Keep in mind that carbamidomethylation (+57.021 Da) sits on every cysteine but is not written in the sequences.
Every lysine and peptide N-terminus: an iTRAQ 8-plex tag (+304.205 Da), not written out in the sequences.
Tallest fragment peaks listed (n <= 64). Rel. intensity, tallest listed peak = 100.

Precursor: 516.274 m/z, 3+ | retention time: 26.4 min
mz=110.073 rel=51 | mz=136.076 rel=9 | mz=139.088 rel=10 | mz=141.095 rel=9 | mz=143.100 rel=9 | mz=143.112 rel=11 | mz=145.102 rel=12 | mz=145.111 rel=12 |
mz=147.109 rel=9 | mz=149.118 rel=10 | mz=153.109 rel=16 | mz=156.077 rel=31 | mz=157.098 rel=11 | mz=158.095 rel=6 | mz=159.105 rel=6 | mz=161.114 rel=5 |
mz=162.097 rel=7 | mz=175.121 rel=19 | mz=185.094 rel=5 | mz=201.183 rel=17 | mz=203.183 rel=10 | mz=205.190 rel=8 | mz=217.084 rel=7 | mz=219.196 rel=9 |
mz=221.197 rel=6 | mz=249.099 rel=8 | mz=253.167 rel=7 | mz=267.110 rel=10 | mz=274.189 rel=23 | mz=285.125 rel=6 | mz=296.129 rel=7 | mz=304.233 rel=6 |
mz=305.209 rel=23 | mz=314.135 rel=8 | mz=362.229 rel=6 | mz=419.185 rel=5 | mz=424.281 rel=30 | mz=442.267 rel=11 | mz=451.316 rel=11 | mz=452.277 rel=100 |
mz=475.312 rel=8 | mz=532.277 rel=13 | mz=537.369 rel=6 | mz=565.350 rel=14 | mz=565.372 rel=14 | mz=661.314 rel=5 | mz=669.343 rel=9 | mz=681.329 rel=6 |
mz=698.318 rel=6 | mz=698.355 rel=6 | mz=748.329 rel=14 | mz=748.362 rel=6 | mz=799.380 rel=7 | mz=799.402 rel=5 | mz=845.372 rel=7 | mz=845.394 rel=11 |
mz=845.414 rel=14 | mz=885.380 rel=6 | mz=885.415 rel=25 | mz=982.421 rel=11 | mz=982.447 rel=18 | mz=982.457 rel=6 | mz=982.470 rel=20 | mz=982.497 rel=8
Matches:
#1 FLPSELRDEH	firm, 99%
Modified residues: only the fixed ones
Chemical formula: C62[13C]7H107N18[15N]O21
Share of listed intensity explained: 38%
Backbone bonds with an ion: 6 of 9
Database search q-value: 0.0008
From protein: Talin 1 (TLN1, A0ABI7X3Y4)
Peak identities: 110.073 immonium H; 156.077 y1; 267.110 y2-H2O; 285.125 y2; 424.281 a1; 452.277 b1; 537.369 a2; 565.350 b7-H2O++; 565.372 b2; 669.343 y5; 698.355 int. PSELRD; 885.415 y7; 982.457 y8

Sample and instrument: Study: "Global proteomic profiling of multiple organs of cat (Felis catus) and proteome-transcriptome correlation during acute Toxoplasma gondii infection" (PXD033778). The material is from Felis catus. Sample details: time: 7 days post-infection. Peptides were generated by digestion with trypsin. The spectra were recorded on TripleTOF 5600.